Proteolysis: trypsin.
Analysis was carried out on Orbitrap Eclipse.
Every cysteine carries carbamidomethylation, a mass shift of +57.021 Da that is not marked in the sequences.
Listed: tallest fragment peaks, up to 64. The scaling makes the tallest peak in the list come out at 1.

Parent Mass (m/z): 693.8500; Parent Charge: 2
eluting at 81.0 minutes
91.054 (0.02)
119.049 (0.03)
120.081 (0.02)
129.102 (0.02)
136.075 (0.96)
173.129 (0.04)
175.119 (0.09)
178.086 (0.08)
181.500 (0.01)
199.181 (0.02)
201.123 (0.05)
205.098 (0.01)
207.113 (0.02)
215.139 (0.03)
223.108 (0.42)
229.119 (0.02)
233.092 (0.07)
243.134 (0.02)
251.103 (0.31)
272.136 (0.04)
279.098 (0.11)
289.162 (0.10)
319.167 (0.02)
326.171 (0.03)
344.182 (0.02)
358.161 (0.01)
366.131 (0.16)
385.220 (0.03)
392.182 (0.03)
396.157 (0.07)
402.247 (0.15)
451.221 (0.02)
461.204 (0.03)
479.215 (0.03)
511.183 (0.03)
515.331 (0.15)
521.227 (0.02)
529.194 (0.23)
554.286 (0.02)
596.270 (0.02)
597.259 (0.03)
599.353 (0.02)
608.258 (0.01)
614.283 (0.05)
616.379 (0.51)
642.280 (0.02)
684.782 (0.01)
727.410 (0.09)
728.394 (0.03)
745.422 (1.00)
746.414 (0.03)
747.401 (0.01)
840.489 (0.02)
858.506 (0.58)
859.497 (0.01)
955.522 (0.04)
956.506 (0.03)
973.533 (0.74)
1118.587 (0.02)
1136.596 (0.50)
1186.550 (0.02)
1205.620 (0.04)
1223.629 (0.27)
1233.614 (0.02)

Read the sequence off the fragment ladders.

Since the precursor at m/z 693.8500 has charge 2+, its neutral mass is 1385.685 Da.

y series, C-terminal end first, starting from the mass of water plus a proton (19.018):
y1 175.119: +156.101 = R
y2 289.162: +114.043 = N
y3 402.247: +113.085 = L/I
y4 515.331: +113.084 = L/I
y5 616.379: +101.048 = T
y6 745.422: +129.043 = E
y7 858.506: +113.084 = L/I
y8 973.533: +115.027 = D
y9 1136.596: +163.063 = Y
y10 1223.629: +87.033 = S
What remains between the final y ion and the whole peptide (MH+)? 163.06 = Y

b ladder, starting at 1.007 for a proton, read from the N-terminus:
b2 251.103: +250.096 = a gap that may be S + Y (this step gives no order)
b4 529.194: +278.091 = a gap that may be D + Y, or F + M, or M + M(+15.99) (this step gives no order)
b5 642.280: +113.086 = L/I

The peptide in the match is YSYDIETLINR, at 1385.683 Da by calculation. The mass differences alone cannot distinguish L from I.

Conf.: 99%
Peak annotations:
ion	m/z
Y immonium	136.075
y1	175.119
int. DI-CO	201.123
int. TL	215.139
a2	223.108
int. DI	229.119
b2-H2O	233.092
int. IE	243.134
b2	251.103
y2-NH3	272.136
int. YD	279.098
y2	289.162
int. IET-H2O	326.171
int. IET	344.182
int. DIE	358.161
int. SYD	366.131
y3-NH3	385.220
int. YDI	392.182
b3-H2O	396.157
y3	402.247
int. SYDI	479.215
b4-H2O	511.183
y4	515.331
int. YDIE	521.227
b4	529.194
y5-NH3	599.353
a5	614.283
y5	616.379
b5	642.280
y6-H2O	727.410
y6-NH3	728.394
y6	745.422
y7-H2O	840.489
y7	858.506
y8-H2O	955.522
y8-NH3	956.506
y8	973.533
y9-H2O	1118.587
y9	1136.596
y10-H2O	1205.620
y10	1223.629